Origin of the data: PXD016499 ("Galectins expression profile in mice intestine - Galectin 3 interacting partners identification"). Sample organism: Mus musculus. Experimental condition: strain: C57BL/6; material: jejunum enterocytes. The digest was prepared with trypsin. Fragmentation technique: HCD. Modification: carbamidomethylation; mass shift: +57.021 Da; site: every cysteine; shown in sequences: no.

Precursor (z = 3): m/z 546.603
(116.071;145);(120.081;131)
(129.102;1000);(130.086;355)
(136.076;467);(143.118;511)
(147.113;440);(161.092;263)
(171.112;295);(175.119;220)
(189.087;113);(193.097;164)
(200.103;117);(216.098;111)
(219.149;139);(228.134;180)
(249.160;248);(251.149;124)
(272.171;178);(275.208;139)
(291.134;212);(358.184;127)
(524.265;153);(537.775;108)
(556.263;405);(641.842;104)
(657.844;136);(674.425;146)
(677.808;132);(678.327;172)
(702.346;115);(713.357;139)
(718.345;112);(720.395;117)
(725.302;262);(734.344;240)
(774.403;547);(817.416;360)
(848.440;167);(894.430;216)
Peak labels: y1 (175.12), y9 2+ (556.26), y11 2+ (677.81), y12 2+ (734.34), b2 (171.11), y9-CH4SO 2+ (524.27), y12-CH4SO 2+ (702.35), a2 (143.12), Y immonium (136.08)
Proposed peptides:
1) AVINEPSYKENAM(ox)R (confidence 90%)
Modifications: oxidation on M13
Elemental formula: C69H112N20O24S
Intensity explained: 27%
Bond coverage: 4 of 13
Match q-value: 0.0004
From protein: UDP-glucuronosyltransferase 2A3 (Ugt2a3, Q8BWQ1)
Precursor neutral mass: 1636.787 Da
Residues whose order the peaks leave open: A1-V2, N4-E5, P6-M13